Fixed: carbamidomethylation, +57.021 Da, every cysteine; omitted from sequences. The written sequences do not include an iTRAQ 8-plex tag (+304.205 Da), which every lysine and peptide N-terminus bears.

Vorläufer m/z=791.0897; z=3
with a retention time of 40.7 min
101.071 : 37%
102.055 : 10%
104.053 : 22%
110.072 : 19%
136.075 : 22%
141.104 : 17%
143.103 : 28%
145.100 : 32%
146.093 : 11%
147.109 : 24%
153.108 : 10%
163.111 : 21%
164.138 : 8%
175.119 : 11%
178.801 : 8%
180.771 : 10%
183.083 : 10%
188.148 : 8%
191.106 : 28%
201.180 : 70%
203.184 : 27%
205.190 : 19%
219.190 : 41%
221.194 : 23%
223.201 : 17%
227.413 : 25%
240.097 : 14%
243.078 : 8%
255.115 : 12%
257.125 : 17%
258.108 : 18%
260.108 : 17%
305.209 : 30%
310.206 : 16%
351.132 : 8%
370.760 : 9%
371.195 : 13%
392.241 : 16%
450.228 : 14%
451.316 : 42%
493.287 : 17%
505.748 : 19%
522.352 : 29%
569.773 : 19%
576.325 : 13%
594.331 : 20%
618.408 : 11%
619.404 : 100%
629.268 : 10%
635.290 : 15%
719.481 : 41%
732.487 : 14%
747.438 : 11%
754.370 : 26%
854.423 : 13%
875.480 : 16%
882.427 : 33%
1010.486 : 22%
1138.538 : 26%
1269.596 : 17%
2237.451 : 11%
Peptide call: STTCQQQMQELLPAK
Reliability: 0.99
Modifications: only the fixed ones; Precursor error: -1.0 ppm; Matched intensity: 39%; Backbone bonds with an ion: 12 of 14; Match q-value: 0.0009; Precursor neutral mass: 2370.247 Da
Interpreted peaks: y1 +K 451.316, y2 +A 522.352, y3 +P 619.404, y3++ 310.206, y4 +L 732.487, b1 +S 392.241, b2 +T 493.287, b3 +T 594.331, b4 +C 754.370, b5 +Q 882.427, b6 +Q 1010.486, b7 +Q 1138.538, b8 +M 1269.596, b3-H2O 576.325, a5 854.423, imm Q 101.071, imm E 102.055, imm M 104.053, whole tag 305.209

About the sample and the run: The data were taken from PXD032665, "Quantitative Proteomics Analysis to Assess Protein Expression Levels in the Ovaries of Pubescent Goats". The sample under study is from Capra hircus. Recorded for this sample: strain: Anhui white goat; material: ovary; itraq mix: prepubertal and pubertal ovaries. Enzymatic digestion was performed using trypsin. Acquired on Q Exactive HF.